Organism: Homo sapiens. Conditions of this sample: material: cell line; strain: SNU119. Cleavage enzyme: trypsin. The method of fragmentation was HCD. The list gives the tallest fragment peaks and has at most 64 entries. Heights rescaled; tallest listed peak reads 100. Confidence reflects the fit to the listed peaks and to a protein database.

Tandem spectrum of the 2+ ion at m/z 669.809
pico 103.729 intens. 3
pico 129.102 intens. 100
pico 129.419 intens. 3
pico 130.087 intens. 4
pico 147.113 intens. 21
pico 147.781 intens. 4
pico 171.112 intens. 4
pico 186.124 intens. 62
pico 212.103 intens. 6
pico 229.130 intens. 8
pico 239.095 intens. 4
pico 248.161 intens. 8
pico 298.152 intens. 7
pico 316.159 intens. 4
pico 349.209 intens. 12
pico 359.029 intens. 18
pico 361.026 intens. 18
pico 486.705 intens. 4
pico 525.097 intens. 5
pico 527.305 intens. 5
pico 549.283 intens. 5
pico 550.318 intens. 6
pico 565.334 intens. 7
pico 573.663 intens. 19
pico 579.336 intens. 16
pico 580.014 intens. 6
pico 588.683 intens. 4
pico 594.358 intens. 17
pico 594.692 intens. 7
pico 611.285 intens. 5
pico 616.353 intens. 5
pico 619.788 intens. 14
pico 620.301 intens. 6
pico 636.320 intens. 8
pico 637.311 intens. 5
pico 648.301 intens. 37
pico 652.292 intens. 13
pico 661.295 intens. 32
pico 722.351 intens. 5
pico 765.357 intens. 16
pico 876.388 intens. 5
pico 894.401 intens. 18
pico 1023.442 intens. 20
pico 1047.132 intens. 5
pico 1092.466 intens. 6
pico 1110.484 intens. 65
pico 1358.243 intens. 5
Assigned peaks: 147.113 y1 +K, 248.161 y2 +T, 349.209 y3 +T, 549.283 y5 +AE, 636.320 y6 +S, 765.357 y7 +E, 894.401 y8 +E, 1023.442 y9 +E, 1110.484 y10 +S, 619.788 y11(2+) +K, 229.130 b2 +(+43.01)-GK, 316.159 b3 +S, 129.102 y1-18, 130.087 y1-17, 876.388 y8-18, 1092.466 y10-18, 611.285 y11-17(2+), 212.103 b2-17, 298.152 b3-18, 486.705 b9-18(2+), 661.295 parent-17(2+)
Top hit: (+43.01)-GKSEEESAETTK, 99%
Elemental formula: C52H87N15O26
Matched intensity: 56%
Cleavages seen: 10 of 11
Organism: Homo sapiens
Observed mass: 1337.603 Da
Order not fixed by the main ion series: A8-E9